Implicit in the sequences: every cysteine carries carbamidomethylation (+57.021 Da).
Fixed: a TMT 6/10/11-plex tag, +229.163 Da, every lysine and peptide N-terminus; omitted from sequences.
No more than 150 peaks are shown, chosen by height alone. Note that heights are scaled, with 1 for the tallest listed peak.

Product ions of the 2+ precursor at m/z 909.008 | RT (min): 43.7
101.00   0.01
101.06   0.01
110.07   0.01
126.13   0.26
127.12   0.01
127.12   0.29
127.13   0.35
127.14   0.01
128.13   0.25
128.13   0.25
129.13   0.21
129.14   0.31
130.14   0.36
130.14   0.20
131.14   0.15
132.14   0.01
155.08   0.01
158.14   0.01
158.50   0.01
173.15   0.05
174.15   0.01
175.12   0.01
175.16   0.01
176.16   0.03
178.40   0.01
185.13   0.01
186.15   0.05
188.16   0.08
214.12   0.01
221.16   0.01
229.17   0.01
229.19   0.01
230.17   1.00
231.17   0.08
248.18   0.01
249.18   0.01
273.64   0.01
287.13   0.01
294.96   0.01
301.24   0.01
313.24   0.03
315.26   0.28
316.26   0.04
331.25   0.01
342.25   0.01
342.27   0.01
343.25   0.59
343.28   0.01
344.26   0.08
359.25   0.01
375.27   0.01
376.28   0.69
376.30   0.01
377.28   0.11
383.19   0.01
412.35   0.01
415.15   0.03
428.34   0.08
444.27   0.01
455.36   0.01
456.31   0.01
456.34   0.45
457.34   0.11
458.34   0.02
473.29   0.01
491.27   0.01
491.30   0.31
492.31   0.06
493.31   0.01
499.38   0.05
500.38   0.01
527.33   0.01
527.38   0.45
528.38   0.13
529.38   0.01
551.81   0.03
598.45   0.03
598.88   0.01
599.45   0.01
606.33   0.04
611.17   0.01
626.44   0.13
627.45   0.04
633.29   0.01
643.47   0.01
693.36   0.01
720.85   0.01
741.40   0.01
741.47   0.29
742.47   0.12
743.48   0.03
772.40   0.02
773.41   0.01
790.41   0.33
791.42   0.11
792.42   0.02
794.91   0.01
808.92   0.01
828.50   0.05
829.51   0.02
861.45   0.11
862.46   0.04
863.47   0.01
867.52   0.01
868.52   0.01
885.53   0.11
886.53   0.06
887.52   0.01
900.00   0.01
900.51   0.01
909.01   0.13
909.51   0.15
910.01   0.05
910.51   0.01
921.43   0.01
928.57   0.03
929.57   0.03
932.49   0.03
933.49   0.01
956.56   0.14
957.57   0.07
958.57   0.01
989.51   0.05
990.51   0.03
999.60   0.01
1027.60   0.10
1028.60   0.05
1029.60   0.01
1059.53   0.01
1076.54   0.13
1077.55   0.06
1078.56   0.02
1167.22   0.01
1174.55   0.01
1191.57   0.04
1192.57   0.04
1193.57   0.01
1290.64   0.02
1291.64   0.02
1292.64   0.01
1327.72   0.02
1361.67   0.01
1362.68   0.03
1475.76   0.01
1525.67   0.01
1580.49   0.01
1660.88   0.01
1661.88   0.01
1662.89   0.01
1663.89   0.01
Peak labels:
| m/z | ion |
|---|---|
| 376.28 | y1 +K |
| 491.30 | y2 +D |
| 606.33 | y3 +D |
| 693.36 | y4 +S |
| 790.41 | y5 +P |
| 861.45 | y6 +A |
| 932.49 | y7 +A |
| 989.51 | y8 +G |
| 1076.54 | y9 +S |
| 1191.57 | y10 +D |
| 1290.64 | y11 +V |
| 1361.67 | y12 +A |
| 343.25 | b1 +L |
| 456.34 | b2 +L |
| 527.38 | b3 +A |
| 626.44 | b4 +V |
| 741.47 | b5 +D |
| 828.50 | b6 +S |
| 885.53 | b7 +G |
| 956.56 | b8 +A |
| 1027.60 | b9 +A |
| 359.25 | y1-NH3 |
| 473.29 | y2-H2O |
| 772.40 | y5-H2O |
| 1174.55 | y10-NH3 |
| 867.52 | b7-H2O |
| 315.26 | a1 |
| 428.34 | a2 |
| 499.38 | a3 |
| 598.45 | a4 |
| 928.57 | a8 |
| 999.60 | a9 |
| 900.00 | p-H2O(2+) |
| 909.01 | p(2+) |
| 185.13 | internal LA |
| 287.13 | internal SGAA |
| 415.15 | internal PSDD |
| 230.17 | tag ion |
| 126.13 | tag reporter |
| 127.12 | tag reporter |
| 127.12 | tag reporter |
| 127.13 | tag reporter |
| 127.14 | tag reporter |
| 128.13 | tag reporter |
| 128.13 | tag reporter |
| 129.13 | tag reporter |
| 129.14 | tag reporter |
| 130.14 | tag reporter |
| 130.14 | tag reporter |
| 131.14 | tag reporter |
| 132.14 | tag reporter+i |
| 231.17 | tag ion+i |
| 316.26 | a1+i |
| 344.26 | b1+i |
| 377.28 | y1+i |
| 457.34 | b2+i |
| 458.34 | b2+2i |
| 492.31 | y2+i |
| 493.31 | y2+2i |
| 500.38 | a3+i |
| 528.38 | b3+i |
| 529.38 | b3+2i |
| 599.45 | a4+i |
| 627.45 | b4+i |
| 742.47 | b5+i |
| 743.48 | b5+2i |
| 773.41 | y5-H2O+i |
| 791.42 | y5+i |
| 792.42 | y5+2i |
| 829.51 | b6+i |
| 862.46 | y6+i |
| 868.52 | b7-H2O+i |
| 886.53 | b7+i |
| 887.52 | b7+2i |
| 900.51 | p-H2O(2+)+i |
| 909.51 | p(2+)+i |
| 910.01 | p(2+)+2i |
| 910.51 | p(2+)+3i |
| 929.57 | a8+i |
| 933.49 | y7+i |
| 957.57 | b8+i |
| 958.57 | b8+2i |
| 990.51 | y8+i |
| 1028.60 | b9+i |
| 1029.60 | b9+2i |
| 1077.55 | y9+i |
| 1078.56 | y9+2i |
| 1192.57 | y10+i |
| 1193.57 | y10+2i |
| 1291.64 | y11+i |
| 1292.64 | y11+2i |
Candidate sequences:
1. LLAVDSGAAPSDDK (0.99)
Molecular formula: C73[13C]8H135N17[15N]2O27; Intensity explained: 93%; Bond coverage: 13 of 13; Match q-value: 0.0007; Source protein: Nascent polypeptide-associated complex subunit alpha, muscle-specific form (Naca, P70670); Location: 331-344; Species: Mus musculus; Stretches of unproven order: none

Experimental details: Species sampled: Mus musculus. Sample conditions: strain: C57BL/6 background; material: tibialis anterior muscle; health: mixed: healthy and Duchenne muscular dystrophy models; time: 80 weeks of age; multiplexed genotypes: wild type, mdx, mdx52 (3 mice each); fraction: IEF fraction 14. Digest: trypsin. Run on Q Exactive, fragmented with HCD.